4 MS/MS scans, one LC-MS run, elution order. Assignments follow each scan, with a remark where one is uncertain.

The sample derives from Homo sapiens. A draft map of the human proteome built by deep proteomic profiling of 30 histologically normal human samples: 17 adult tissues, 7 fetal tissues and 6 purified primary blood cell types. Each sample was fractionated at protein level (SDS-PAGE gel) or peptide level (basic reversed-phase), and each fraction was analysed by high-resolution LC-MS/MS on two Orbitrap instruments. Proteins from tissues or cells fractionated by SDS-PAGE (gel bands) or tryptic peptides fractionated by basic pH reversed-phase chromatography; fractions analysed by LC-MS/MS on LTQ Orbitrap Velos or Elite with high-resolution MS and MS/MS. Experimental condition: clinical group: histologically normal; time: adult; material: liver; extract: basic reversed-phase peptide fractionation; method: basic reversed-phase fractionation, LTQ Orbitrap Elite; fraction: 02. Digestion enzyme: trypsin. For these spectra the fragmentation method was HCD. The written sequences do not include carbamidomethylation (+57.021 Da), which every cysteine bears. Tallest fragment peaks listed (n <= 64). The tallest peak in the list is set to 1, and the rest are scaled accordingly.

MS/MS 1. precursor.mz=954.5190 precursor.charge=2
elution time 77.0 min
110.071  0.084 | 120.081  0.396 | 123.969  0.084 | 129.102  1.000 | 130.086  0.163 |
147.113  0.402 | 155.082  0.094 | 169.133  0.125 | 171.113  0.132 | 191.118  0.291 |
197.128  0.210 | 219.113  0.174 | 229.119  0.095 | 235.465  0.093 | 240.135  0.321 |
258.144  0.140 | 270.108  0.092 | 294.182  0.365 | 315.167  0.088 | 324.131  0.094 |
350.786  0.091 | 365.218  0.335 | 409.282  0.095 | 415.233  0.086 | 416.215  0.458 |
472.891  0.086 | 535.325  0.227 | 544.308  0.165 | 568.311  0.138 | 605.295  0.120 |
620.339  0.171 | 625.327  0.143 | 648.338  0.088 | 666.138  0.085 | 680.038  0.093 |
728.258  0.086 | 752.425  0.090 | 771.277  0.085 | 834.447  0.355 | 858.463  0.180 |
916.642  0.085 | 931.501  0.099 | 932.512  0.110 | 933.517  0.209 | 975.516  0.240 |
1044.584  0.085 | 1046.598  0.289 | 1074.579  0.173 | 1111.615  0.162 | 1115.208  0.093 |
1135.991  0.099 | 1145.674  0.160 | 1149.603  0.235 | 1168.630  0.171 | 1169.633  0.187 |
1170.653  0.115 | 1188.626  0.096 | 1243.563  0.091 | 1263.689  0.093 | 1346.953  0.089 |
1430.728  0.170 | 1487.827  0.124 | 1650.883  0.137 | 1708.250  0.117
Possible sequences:
1) KEYGGLDVLVNNAGIAFK [90%]
Modified residues: none | Formula: C87H138N22O26
Marked peaks: {"120.081": "immonium F", "129.102": "y1-H2O", "130.086": "y1-NH3", "147.113": "y1", "240.135": "b2-H2O", "258.144": "b2", "294.182": "y2", "365.218": "y3", "535.325": "y5", "620.339": "a6", "648.338": "b6", "834.447": "y8", "933.517": "y9", "975.516": "b9", "1046.598": "y10", "1074.579": "b10", "1145.674": "y11", "1188.626": "b11", "1430.728": "b14", "1487.827": "y15", "1650.883": "y16"}

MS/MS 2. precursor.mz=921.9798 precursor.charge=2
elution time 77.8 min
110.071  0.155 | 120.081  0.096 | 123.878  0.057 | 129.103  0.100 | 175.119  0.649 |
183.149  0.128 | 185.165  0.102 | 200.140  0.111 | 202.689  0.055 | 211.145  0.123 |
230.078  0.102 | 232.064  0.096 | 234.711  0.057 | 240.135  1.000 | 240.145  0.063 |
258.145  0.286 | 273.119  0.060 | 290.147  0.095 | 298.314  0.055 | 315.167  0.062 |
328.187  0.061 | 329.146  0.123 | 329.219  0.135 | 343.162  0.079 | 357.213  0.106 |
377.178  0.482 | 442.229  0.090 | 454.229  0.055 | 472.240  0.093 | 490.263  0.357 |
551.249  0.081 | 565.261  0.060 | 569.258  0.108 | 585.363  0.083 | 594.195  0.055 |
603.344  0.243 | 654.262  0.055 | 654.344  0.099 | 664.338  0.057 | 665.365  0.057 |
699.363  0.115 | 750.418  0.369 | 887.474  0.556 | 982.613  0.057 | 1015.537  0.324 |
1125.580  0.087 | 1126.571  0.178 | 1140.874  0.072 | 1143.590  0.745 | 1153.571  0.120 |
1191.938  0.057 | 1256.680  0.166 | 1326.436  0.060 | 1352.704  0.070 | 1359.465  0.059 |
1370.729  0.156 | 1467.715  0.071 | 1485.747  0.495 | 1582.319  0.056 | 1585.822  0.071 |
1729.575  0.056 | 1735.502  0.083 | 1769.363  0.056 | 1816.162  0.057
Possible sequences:
1) GSLVDNIQQHFLLSDR as its M+1 isotope [90%]
Modified residues: none | Formula: C80H128N24O26 | Species: Homo sapiens
Marked peaks: {"110.071": "immonium H", "120.081": "immonium F", "175.119": "y1", "230.078": "internal-DN", "240.135": "b3-H2O", "258.145": "b3", "273.119": "y2-NH3", "290.147": "y2", "328.187": "internal-LVD", "329.146": "internal-VDN", "329.219": "a4", "343.162": "internal-DNI", "357.213": "b4", "377.178": "y3", "442.229": "internal-LVDN", "454.229": "b5-H2O", "472.240": "b5", "490.263": "y4", "569.258": "b6-NH3", "603.344": "y5", "699.363": "b7", "750.418": "y6", "887.474": "y7", "1015.537": "y8", "1125.580": "y9-H2O", "1126.571": "y9-NH3", "1143.590": "y9", "1256.680": "y10", "1352.704": "b12", "1370.729": "y11", "1485.747": "y12"}

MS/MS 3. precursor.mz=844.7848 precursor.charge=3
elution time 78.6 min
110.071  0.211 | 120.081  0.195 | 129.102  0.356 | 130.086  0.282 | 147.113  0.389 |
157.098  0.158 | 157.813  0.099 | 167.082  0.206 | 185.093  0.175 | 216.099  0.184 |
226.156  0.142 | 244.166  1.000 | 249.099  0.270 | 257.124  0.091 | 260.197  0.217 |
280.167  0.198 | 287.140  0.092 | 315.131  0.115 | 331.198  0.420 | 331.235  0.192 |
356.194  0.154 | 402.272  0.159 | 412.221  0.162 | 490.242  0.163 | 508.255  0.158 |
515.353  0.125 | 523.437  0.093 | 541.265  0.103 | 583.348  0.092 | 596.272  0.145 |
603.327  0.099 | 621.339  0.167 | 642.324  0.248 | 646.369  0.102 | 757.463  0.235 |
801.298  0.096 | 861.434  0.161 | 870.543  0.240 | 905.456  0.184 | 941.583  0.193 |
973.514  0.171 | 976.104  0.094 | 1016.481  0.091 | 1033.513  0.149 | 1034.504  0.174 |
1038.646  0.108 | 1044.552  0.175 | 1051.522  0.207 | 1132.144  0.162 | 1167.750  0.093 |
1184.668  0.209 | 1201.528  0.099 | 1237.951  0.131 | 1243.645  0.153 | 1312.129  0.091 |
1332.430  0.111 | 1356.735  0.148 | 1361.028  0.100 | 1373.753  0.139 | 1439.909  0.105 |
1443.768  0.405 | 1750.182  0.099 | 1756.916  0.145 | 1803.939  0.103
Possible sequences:
1) Q[Deamidated]HLQIQSSQPSLNEAIQNLAAIK [55%]
2) QHLQ[Deamidated]IQSSQPSLNEAIQNLAAIK [45%]
Same sequence; the site is what is uncertain.
Species: Homo sapiens
Marked peaks for the first candidate: {"110.071": "immonium H", "129.102": "y1-H2O", "130.086": "y1-NH3", "147.113": "y1", "249.099": "b2-H2O", "260.197": "y2", "315.131": "internal-NEA", "331.235": "y3", "356.194": "internal-IQN", "402.272": "y4", "412.221": "internal-PSLN", "490.242": "b4-H2O", "508.255": "b4", "515.353": "y5", "541.265": "internal-PSLNE", "603.327": "b5-H2O", "621.339": "b5", "757.463": "y7", "870.543": "y8", "905.456": "b8-H2O", "941.583": "y9", "1033.513": "b9-H2O", "1034.504": "b9-NH3", "1051.522": "b9", "1184.668": "y11"}

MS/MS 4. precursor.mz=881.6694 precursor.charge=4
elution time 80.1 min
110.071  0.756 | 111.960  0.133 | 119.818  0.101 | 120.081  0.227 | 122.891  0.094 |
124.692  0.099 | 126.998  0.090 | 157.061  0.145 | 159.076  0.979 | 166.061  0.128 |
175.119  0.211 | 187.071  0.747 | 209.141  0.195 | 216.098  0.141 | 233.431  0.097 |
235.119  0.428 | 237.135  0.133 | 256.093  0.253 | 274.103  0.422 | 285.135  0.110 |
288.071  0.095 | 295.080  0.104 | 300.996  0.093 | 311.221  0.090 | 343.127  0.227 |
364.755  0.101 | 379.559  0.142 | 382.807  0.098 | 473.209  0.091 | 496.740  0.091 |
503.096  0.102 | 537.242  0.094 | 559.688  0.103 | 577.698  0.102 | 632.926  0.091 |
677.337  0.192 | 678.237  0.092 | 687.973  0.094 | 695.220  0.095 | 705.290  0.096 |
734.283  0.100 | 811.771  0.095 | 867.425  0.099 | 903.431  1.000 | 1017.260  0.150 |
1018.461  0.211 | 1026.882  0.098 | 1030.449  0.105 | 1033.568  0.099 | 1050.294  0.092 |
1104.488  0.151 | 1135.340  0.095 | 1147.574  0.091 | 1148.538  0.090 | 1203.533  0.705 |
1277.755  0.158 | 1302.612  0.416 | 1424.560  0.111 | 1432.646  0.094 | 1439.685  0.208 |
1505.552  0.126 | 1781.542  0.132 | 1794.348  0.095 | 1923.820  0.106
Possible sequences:
1) DASSQGFLPHFQHFATQAIHVGQDPEQWTSR as its M+1 isotope [85%]
2) another sequence or form [15%]
Modified residues: none | Formula: C157H224N46O48 | Species: Homo sapiens
Marked peaks: {"110.071": "immonium H", "120.081": "immonium F", "159.076": "a2", "175.119": "y1", "187.071": "b2", "209.141": "internal-HV-CO", "216.098": "internal-SQ", "235.119": "internal-PH", "237.135": "internal-HV", "256.093": "b3-H2O", "274.103": "b3", "285.135": "internal-HF", "343.127": "b4-H2O", "677.337": "y5", "867.425": "y15-H2O++", "903.431": "b9", "1018.461": "y8", "1203.533": "y10", "1302.612": "y11", "1439.685": "y12"}